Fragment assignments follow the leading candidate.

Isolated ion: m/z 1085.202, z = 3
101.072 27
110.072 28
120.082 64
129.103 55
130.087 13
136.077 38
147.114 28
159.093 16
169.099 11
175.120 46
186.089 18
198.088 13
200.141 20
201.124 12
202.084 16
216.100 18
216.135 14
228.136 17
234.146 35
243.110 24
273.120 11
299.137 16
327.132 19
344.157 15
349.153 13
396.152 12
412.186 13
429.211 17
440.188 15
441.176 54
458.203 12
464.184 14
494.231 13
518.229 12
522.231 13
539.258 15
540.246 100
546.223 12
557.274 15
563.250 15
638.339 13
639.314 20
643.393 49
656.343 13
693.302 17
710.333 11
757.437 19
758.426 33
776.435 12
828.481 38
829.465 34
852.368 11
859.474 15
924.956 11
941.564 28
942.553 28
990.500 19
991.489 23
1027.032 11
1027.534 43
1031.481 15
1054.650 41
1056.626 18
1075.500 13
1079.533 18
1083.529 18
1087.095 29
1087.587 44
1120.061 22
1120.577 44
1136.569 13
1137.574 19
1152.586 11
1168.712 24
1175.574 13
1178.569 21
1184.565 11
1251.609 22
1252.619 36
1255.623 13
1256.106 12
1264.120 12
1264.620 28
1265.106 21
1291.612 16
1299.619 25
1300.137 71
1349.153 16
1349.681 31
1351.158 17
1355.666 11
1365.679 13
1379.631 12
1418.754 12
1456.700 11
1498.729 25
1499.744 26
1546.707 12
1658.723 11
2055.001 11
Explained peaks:
* 175.12 = y1
* 643.39 = y6
* 757.44 = y7
* 828.48 = y8
* 941.56 = y9
* 1054.65 = y10
* 1027.03 = y19++
* 1120.06 = y20++
* 1264.12 = y22++
* 1299.62 = y23++
* 1349.15 = y24++
* 216.10 = b2
* 273.12 = b3
* 344.16 = b4
* 458.20 = b5
* 557.27 = b6
* 656.34 = b7
* 1175.57 = y21-NH3++
* 1255.62 = y22-NH3++
* 198.09 = b2-H2O
* 327.13 = b4-NH3
* 440.19 = b5-H2O
* 441.18 = b5-NH3
* 539.26 = b6-H2O
* 540.25 = b6-NH3
* 638.34 = b7-H2O
* 639.31 = b7-NH3
* 101.07 = a1
* 1079.53 = p-NH3+++
* 243.11 = int(GAN)
* 110.07 = immonium H
* 120.08 = immonium F
* 159.09 = immonium W
* 1264.62 = y22++ isotope
Ranking:
1. QSGANVVAC[Carbamidomethyl]QWGFDDEANHLLLANGLNAIR	0.99
Modifications: carbamidomethylation on C9 | Monoisotopic mass: 3252.5734 Da | Bonds covered: 15 of 29 | Source protein: T-complex protein 1 subunit epsilon (CCT5, Q59Z12) | Location: 301-330 | Measured neutral mass: 3252.584 Da | Order taken from the database: Q1-S2, C9-Q10, G12-L20, G25-I29

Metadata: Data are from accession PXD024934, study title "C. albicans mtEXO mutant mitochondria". The sample was sourced from Candida albicans. Sample conditions: material: isolated mitochondria; extract: FASP trypsin digest. The digest was prepared with trypsin. Instrument used: LTQ Orbitrap Elite. Fragmentation used: HCD.